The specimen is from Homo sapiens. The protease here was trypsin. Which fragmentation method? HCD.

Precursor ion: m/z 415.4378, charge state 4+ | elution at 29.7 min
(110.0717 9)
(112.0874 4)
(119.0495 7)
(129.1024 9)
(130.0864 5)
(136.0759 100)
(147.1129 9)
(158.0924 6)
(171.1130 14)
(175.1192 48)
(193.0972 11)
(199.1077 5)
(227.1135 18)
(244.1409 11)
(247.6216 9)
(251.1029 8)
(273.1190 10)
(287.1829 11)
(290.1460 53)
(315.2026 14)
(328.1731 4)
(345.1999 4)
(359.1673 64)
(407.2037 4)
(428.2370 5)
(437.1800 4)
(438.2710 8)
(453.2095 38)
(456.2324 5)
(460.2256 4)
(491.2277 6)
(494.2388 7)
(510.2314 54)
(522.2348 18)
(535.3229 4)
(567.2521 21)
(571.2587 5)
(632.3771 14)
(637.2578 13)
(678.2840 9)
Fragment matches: 175.12 [y1], 290.15 [y2], 453.21 [y3], 510.23 [y4], 567.25 [y5], 244.14 [b2], 359.17 [b3], 522.23 [b4], 637.26 [b5], 158.09 [y1-NH3], 273.12 [y2-NH3], 678.28 [y6-NH3], 227.11 [b2-NH3], 494.24 [a4], 328.17 [int GRN], 456.23 [int GRNQ], 112.09 [Imm-R-NH3], 136.08 [Imm-Y]
Leading candidate: SRDYN[Deamidated]GRNQGGYDR (prob. 0.95)
Calculated monoisotopic mass: 1657.7193 Da | Mass error: +1.7 ppm | Source protein: RNA-binding protein 3 (RBM3, P98179) | Organism: Homo sapiens | Observed mass: 1657.722 Da